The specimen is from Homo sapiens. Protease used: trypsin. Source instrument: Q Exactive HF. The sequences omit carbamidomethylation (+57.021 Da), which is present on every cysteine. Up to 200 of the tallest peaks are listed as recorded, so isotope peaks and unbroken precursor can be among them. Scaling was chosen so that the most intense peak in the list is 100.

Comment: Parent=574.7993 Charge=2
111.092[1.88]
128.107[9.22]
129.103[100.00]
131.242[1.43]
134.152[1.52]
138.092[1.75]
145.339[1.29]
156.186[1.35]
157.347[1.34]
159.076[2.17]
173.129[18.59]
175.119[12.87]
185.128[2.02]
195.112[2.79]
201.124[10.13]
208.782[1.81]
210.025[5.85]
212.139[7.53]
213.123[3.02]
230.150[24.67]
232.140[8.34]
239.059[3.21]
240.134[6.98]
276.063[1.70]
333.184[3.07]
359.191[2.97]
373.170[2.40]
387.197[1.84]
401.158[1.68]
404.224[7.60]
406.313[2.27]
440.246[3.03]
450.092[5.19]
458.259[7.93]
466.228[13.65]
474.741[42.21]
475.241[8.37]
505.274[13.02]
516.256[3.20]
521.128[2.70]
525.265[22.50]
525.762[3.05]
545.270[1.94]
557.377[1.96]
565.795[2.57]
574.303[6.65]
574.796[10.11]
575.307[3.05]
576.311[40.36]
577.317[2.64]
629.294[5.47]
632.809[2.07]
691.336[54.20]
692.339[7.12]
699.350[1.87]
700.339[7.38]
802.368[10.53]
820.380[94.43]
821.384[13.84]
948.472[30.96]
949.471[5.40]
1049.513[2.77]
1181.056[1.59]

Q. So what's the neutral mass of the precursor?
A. 1147.584 Da, from (m/z − 1.00728) × 2.

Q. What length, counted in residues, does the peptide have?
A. 11 residues in total.

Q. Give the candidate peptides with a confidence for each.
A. VTKEDATAGTR [99%]

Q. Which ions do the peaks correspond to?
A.
175.119  y1
333.184  y3
404.224  y4
505.274  y5
691.336  y7
820.380  y8
948.472  y9
474.741  y9(2+)
1049.513  y10
525.265  y10(2+)
201.124  b2
458.259  b4
387.197  y4-NH3
802.368  y8-H2O
466.228  y9-NH3(2+)
516.256  y10-H2O(2+)
440.246  b4-H2O
173.129  a2
565.795  parent-H2O(2+)
574.796  parent(2+)
159.076  int(GT)
212.139  int(TK-H2O)
230.150  int(TK)
359.191  int(TKE)
373.170  int(KED)
475.241  y9(2+) M+1
525.762  y10(2+) M+1
692.339  y7 M+1
821.384  y8 M+1
949.471  y9 M+1

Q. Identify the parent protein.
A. Dihydropyrimidinase (DPYS, Q14117), residues 504 to 514.

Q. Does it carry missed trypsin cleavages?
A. missed=1; after K3.

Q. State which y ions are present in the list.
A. y1, y3, y4, y5, y7, y8, y9 and y10.

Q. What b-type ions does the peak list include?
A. b2 and b4.